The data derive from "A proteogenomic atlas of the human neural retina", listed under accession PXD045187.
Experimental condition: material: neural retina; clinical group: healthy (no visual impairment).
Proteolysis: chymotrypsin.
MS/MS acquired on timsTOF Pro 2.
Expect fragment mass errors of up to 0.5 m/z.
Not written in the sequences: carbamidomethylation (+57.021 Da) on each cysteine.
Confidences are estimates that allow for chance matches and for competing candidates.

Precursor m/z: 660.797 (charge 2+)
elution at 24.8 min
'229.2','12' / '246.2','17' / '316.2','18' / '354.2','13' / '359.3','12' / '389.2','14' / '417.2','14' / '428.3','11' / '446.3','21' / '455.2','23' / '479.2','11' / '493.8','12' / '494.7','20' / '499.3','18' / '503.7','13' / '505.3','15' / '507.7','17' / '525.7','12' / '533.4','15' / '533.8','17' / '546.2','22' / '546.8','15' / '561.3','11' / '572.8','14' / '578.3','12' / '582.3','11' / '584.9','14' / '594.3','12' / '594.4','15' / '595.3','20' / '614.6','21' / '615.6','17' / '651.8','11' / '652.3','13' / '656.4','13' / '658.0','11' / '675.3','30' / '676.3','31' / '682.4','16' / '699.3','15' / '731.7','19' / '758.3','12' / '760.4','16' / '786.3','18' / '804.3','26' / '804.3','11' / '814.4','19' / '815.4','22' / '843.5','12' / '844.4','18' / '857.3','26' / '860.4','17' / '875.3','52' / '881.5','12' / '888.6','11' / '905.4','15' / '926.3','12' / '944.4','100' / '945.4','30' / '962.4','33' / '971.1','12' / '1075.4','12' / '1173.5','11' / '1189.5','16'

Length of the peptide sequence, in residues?
13 residues long.

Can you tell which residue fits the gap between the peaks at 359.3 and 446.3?
That is a gap of 87.0, so it matches serine (S) (residue mass 87.0).

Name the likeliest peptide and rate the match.
SGGQSEEEASINL [high]

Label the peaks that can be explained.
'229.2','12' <y2-NH3+> / '246.2','17' <y2+> / '316.2','18' <unknown> / '354.2','13' <unknown> / '359.3','12' <y3+> / '389.2','14' <a5+> / '417.2','14' <b5+> / '428.3','11' <unknown> / '446.3','21' <y4+> / '455.2','23' <unknown> / '479.2','11' <unknown> / '493.8','12' <unknown> / '494.7','20' <unknown> / '499.3','18' <y5-H2O+> / '503.7','13' <unknown> / '505.3','15' <unknown> / '507.7','17' <unknown> / '525.7','12' <unknown> / '533.4','15' <unknown> / '533.8','17' <unknown> / '546.2','22' <b6+> / '546.8','15' <unknown> / '561.3','11' <unknown> / '572.8','14' <unknown> / '578.3','12' <unknown> / '582.3','11' <unknown> / '584.9','14' <unknown> / '594.3','12' <unknown> / '594.4','15' <unknown> / '595.3','20' <unknown> / '614.6','21' <unknown> / '615.6','17' <unknown> / '651.8','11' <precursor-H2O++> / '652.3','13' <unknown> / '656.4','13' <unknown> / '658.0','11' <unknown> / '675.3','30' <b7+> / '676.3','31' <unknown> / '682.4','16' <unknown> / '699.3','15' <unknown> / '731.7','19' <unknown> / '758.3','12' <unknown> / '760.4','16' <unknown> / '786.3','18' <b8-H2O+> / '804.3','26' <b8+> / '804.3','11' <unknown> / '814.4','19' <unknown> / '815.4','22' <unknown> / '843.5','12' <unknown> / '844.4','18' <unknown> / '857.3','26' <b9-H2O+> / '860.4','17' <unknown> / '875.3','52' <b9+> / '881.5','12' <unknown> / '888.6','11' <unknown> / '905.4','15' <unknown> / '926.3','12' <unknown> / '944.4','100' <b10-H2O+> / '945.4','30' <b10-H2O+ isotope> / '962.4','33' <b10+> / '971.1','12' <unknown> / '1075.4','12' <b11+> / '1173.5','11' <unknown> / '1189.5','16' <b12+>

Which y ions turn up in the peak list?
y2, y3 and y4.